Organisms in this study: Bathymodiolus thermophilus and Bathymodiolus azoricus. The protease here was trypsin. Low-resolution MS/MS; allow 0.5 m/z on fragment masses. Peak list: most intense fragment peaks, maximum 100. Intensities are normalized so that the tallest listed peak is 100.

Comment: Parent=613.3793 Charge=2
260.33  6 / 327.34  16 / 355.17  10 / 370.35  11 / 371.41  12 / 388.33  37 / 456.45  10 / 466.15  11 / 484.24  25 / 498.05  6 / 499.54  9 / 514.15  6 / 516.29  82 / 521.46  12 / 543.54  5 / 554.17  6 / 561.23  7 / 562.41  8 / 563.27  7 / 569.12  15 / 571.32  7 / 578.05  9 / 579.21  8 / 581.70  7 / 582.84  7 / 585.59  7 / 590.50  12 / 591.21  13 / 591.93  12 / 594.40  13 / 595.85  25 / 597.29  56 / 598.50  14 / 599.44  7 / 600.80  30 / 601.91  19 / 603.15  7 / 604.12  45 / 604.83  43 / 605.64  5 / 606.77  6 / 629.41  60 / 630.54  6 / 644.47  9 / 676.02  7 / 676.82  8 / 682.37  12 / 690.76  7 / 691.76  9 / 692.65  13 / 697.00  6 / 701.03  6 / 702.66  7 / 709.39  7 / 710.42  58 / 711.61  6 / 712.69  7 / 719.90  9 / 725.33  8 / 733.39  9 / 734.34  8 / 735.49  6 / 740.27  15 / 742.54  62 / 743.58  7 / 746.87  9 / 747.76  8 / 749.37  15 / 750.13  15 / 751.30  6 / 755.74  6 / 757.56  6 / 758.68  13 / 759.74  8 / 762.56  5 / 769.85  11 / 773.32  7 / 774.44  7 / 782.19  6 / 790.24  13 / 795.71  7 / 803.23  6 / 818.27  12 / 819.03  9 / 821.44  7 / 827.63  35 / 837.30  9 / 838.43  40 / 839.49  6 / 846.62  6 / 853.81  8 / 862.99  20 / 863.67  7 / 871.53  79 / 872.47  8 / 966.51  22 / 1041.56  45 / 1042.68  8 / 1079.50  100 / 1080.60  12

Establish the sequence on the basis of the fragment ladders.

Precursor m/z 613.3793, charge 2+, neutral mass 1224.744 Da.

y ladder from the C-terminus, baseline water + proton = 19.018:
y(n) 388.33: +369.31 = a gap of unknown composition
y(n) 516.29: +127.96 = K/Q
y(n) 629.41: +113.12 = L/I
y(n) 742.54: +113.13 = L/I
y(n) 871.53: +128.99 = E
y(n) 1041.56: +170.03 = a gap (could be A + V, or G + L/I, in either order)
MH+ exceeds the last y ion by 184.19, corresponding to a gap (could be A + L/I, or P + S, in either order)

b series, read from the N-terminus, starting from a proton (1.007):
b(n) 355.17: +354.16 = a gap of unknown composition
b(n) 484.24: +129.07 = E
b(n) 597.29: +113.05 = L/I
b(n) 710.42: +113.13 = L/I
b(n) 838.43: +128.01 = K/Q
b(n) 966.51: +128.08 = K/Q
b(n) 1079.50: +112.99 = L/I
From the last b ion to the whole peptide (MH+, less water): 128.24 = K/Q

What the steps support is (184.19 Da)(170.03 Da)ELL(K/Q)(K/Q)L(K/Q); they leave the rest open. L = Leu or Ile.

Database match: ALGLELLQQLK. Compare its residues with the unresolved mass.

184.19 Da is AL, whose residues add up to 184.121.
170.03 Da is GL, whose residues add up to 170.106.
Its calculated mass is 1224.744 Da, and the precursor gives 1224.744.

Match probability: 99%
What each peak is:
- b10, 1079.50
- y4, 516.29
- y7, 871.53
- y6, 742.54
- y5, 629.41
- b7, 710.42
- b6, 597.29
- precursor-18^2, 604.12
- y9, 1041.56
- b8, 838.43
- y3, 388.33
- b5, 484.24
- b9, 966.51
- b10 iso1, 1080.60
- y9^2, 521.46
- b5-18, 466.15
- b4, 355.17
- y10^2, 578.05
- y7 iso1, 872.47
- y9 iso1, 1042.68
- y6 iso1, 743.58
- b8-17, 821.44
- y5 iso1, 630.54
- b7 iso1, 711.61
- b8 iso1, 839.49